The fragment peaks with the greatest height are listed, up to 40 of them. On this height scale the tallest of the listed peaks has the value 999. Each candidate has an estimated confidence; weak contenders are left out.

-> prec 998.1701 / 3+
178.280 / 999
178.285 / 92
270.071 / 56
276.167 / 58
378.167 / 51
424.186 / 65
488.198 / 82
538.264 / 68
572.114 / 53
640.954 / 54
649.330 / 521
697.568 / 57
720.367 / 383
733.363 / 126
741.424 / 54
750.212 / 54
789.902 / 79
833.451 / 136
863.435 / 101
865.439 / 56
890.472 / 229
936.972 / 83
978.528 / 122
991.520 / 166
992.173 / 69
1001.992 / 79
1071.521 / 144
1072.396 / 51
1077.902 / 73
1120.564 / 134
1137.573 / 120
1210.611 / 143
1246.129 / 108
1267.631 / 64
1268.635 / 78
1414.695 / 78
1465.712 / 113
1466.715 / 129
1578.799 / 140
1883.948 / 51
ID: (pyro)-QQALGGVDLIKDDEIFFETGLAPFETR
Estimated confidence: confident
PTMs: cyclisation to pyroglutamate on the N-terminus | Elemental formula: C136H206N32O44 | Monoisotopic mass: 2991.4866 Da | Explained intensity: 62% | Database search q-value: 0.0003 | Source protein: 2,3-diketo-5-methylthiopentyl-1-phosphate enolase (mtnW, O31666) | Residues: 157-183 | Protein's organism: Bacillus subtilis | Precursor neutral mass: 2991.488 Da
Peak assignments: 649.330 [y5], 720.367 [y6], 890.472 [y8], 991.520 [y9], 1071.521 [b20-H2O^2], 1578.799 [b15], 833.451 [y7], 1120.564 [y10], 1466.715 [b14 isotope], 733.363 [b14^2], 978.528 [b10], 1465.712 [b14], 863.435 [b16^2], 936.972 [b17^2], 488.198 [internal KDDE], 789.902 [b15^2], 1268.635 [y11 isotope], 1414.695 [y12], 992.173 [precursor-H2O^3], 538.264 [b6], 424.186 [internal FFE], 1267.631 [y11], 276.167 [y2], 865.439 [b9], 378.167 [internal FET]

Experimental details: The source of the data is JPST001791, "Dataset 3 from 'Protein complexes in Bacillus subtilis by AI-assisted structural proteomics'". Species of origin: Bacillus subtilis subsp. subtilis str. 168. Sample details: strain: 168; material: cells, soluble proteome; treatment: in-cell crosslinking with DSSO; extract: crosslinked peptides enriched by cation exchange and size exclusion chromatography. Proteolysis was carried out with trypsin. Recorded on Orbitrap Fusion Lumos.